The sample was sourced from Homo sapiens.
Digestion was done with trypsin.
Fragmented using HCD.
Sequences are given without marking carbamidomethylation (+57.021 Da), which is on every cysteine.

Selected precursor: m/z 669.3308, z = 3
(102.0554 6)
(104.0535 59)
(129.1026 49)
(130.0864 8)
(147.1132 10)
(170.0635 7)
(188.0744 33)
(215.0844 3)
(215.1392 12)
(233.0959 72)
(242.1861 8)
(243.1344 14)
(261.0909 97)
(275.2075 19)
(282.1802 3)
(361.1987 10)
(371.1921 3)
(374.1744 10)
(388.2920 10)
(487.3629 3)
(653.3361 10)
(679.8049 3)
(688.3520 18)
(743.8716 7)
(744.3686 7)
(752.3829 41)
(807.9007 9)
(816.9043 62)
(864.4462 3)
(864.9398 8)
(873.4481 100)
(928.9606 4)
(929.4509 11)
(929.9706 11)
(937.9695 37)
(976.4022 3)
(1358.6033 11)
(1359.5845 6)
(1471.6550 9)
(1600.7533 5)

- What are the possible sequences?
  1. MELEQANERECEVLKK - very high

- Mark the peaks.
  [(102.0554, "E immonium"), (104.0535, "M immonium"), (129.1026, "y1-H2O"), (130.0864, "y1-NH3"), (147.1132, "y1"), (215.1392, "int(EL-CO)"), (233.0959, "a2"), (242.1861, "int(LK)"), (243.1344, "int(EL)"), (261.0909, "b2"), (275.2075, "y2"), (371.1921, "int(LEQ)"), (374.1744, "b3"), (388.2920, "y3"), (487.3629, "y4"), (688.3520, "y11²⁺"), (743.8716, "y12-NH3²⁺"), (744.3686, "y12-NH3²⁺ iso1"), (752.3829, "y12²⁺"), (807.9007, "y13-H2O²⁺"), (816.9043, "y13²⁺"), (864.4462, "y14-H2O²⁺"), (864.9398, "y14-NH3²⁺"), (873.4481, "y14²⁺"), (928.9606, "y15-H2O²⁺"), (929.4509, "y15-NH3²⁺"), (937.9695, "y15²⁺")]

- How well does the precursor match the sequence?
  Error +4.8 ppm vs. calculated m/z 669.3276.

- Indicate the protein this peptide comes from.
  Chromodomain Y-like protein (CDYL, Q9Y232), residues 561 to 576.

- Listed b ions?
  b2 and b3.

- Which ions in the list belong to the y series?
  y1, y2, y3, y4, y11, y12, y13, y14 and y15.